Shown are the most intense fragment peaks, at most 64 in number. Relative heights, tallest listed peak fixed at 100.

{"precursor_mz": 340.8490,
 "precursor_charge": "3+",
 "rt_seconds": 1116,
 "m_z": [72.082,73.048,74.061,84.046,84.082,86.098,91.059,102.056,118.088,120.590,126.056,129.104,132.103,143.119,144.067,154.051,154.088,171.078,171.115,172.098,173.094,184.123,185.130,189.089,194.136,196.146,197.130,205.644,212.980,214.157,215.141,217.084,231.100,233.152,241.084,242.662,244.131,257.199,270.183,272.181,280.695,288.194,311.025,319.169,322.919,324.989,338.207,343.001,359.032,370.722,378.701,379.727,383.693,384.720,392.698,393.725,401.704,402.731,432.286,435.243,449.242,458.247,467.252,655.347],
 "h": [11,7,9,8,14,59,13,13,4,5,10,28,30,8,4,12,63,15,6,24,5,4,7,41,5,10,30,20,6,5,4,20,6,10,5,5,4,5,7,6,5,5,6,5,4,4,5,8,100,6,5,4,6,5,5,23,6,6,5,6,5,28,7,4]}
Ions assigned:
132.103 y1 +L
233.152 y2 +T
432.286 y4 +KA
280.695 y5++ +K
338.207 y6++ +D
402.731 y7++ +E
467.252 y8++ +E
217.084 b2 +SE
215.141 y2-H2O
272.181 y5-NH3++
393.725 y7-H2O++
458.247 y8-H2O++
189.089 a2
74.061 imm(T)
84.046 imm(E-H2O)
84.082 imm(K-NH3)
86.098 imm(L/I)
102.056 imm(E)
Candidate: SEEDKKATL (0.99)
Mods: none
Chemical formula: C42H73N11O18
Calculated mass: 1019.5135 Da
Precursor error: +11.4 ppm
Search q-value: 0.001
Protein: VWFA and cache domain-containing protein 1 (CACHD1, Q5VU97)
Location: 354-362
Taxon: Homo sapiens
Precursor neutral mass: 1019.525 Da
Residues whose order the peaks leave open: K6-A7

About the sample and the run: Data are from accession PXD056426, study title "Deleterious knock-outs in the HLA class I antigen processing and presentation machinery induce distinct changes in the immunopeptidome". The sample is from Homo sapiens. The sample: strain: HAP1; material: cultured cells; extract: HLA class I immunopeptides (W6/32 immunoprecipitation). Protease digestion: not performed. The measurements used Q Exactive HF as the mass spectrometer and HCD for fragmentation.